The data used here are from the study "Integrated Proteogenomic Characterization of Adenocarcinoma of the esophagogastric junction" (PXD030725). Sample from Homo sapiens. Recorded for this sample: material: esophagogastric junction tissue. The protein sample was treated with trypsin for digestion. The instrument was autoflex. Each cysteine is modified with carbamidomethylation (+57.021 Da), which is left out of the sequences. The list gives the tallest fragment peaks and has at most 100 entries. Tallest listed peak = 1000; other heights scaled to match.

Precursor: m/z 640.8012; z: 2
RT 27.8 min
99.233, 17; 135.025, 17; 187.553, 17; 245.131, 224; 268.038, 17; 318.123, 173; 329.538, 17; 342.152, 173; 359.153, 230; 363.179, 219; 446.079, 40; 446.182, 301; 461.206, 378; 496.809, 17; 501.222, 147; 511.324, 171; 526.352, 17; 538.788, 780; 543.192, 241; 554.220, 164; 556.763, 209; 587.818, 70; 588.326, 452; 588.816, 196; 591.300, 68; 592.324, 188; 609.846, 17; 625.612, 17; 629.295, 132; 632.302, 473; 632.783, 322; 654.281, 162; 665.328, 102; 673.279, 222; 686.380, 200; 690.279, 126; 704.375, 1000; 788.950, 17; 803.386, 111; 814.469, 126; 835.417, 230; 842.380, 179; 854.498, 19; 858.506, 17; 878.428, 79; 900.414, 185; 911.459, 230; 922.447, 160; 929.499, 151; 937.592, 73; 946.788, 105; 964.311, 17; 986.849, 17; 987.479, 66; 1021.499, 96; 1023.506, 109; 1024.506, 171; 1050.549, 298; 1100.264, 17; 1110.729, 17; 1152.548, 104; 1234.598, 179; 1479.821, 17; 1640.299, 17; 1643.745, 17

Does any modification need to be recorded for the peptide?
Nope.

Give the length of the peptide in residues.
Its length is 11 residues.

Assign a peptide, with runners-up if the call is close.
QETSMILDSEK (0.99)

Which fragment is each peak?
363.179,y3
591.300,y5
704.375,y6
835.417,y7
922.447,y8
1023.506,y9
1152.548,y10
359.153,b3
446.182,b4
803.386,b7
686.380,y6-H2O
673.279,b6-NH3
900.414,b8-H2O
632.302,parent-NH3²⁺

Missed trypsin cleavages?
None present.

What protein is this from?
Transport and Golgi organization protein 1 homolog (MIA3, Q5JRA6), residues 780 to 790.